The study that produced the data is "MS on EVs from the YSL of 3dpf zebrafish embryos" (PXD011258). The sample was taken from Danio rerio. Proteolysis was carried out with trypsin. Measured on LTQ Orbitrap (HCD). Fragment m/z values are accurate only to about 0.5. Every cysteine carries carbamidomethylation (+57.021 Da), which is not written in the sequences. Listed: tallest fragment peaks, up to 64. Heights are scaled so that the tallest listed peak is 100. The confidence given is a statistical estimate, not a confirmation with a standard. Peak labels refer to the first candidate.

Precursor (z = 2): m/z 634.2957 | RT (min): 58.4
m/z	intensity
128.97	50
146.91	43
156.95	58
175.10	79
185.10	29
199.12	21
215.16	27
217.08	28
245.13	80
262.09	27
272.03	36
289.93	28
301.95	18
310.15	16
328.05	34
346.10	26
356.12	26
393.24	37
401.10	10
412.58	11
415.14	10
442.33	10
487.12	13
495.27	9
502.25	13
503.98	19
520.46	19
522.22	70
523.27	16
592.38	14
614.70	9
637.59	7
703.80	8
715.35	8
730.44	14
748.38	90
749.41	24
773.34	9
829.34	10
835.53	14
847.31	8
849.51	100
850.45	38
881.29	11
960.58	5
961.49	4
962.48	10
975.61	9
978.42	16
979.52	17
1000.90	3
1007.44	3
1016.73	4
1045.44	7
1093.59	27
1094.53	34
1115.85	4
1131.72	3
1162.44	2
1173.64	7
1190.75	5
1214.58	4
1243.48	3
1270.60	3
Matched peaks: [(393.24, "y3+ +MSR"), (522.22, "y4+ +E"), (748.38, "y6+ +LI"), (849.51, "y7+ +T"), (1093.59, "y9+ +DE"), (245.13, "y2-NH3+"), (730.44, "y6-H2O+"), (960.58, "y8-H2O+"), (1162.44, "y10-H2O+"), (272.03, "b3-H2O+"), (401.10, "b4-H2O+"), (502.25, "b5-H2O+"), (175.10, "y1+ or b2+"), (262.09, "a3+ or y2+"), (978.42, "y8+ or a9+"), (523.27, "y4+ isotope"), (749.41, "y6+ isotope"), (850.45, "y7+ isotope")]
Sequences that fit:
1. SSDETLIEMSR, 99%
Formula: C50H86N14O22S
Calculated monoisotopic mass: 1266.5762 Da
Precursor error: +0.5 ppm
Share of listed intensity explained: 49%
Cleavages seen: 5 of 10
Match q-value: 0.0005
Organism: Danio rerio
Residues whose order the peaks leave open: D3-E4, M9-R11